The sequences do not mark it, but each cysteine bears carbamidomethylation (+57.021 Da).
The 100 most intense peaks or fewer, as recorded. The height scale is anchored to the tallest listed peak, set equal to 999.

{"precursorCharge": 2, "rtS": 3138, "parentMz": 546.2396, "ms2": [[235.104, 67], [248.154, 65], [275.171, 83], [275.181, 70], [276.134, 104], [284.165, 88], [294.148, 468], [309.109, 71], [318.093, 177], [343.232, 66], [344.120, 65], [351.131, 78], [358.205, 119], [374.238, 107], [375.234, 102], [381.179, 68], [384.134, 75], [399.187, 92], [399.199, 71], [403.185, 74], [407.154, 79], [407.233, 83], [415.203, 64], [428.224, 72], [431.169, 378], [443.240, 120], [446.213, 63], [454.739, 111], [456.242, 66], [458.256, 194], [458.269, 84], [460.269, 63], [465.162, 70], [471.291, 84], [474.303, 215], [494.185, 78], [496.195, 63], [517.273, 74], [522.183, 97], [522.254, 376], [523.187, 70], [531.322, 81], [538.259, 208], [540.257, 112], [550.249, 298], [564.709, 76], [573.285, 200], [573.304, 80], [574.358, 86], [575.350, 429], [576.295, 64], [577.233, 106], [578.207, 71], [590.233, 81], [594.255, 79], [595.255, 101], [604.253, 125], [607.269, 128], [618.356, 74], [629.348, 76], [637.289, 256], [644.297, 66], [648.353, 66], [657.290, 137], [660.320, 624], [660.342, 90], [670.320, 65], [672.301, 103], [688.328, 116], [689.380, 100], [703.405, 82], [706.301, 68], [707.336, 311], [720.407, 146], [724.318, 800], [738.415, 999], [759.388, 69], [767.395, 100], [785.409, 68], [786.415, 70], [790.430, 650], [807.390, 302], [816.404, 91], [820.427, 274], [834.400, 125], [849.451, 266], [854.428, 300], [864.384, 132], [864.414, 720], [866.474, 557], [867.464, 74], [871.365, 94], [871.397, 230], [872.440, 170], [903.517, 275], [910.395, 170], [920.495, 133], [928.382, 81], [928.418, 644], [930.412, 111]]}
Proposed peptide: YGFSDDIM(+15.99)K [very strong]
PTMs: oxidation on M8
Formula: C48H70N10O17S
Calculated mass: 1090.4641 Da
Mass error: +0.5 ppm
Intensity explained: 29%
Bond coverage: 7 of 8
From protein: Mitochondrial import inner membrane translocase subunit tim54 (tim54, O94624)
Observed mass: 1090.465 Da
Assignments:
- 294.15: y2
- 407.23: y3
- 522.25: y4
- 637.29: y5
- 724.32: y6
- 871.40: y7
- 928.42: y8
- 573.29: y5-CH4SO
- 660.32: y6-CH4SO
- 706.30: y6-H2O
- 807.39: y7-CH4SO
- 864.41: y8-CH4SO
- 910.40: y8-H2O

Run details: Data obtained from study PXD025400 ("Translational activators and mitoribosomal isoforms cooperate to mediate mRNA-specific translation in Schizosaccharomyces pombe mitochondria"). organism=Schizosaccharomyces pombe 927. Recorded for this sample: material: mitochondria; extract: anti-cMyc immunoprecipitate. The digest was prepared with trypsin. The peptides were measured on timsTOF Pro.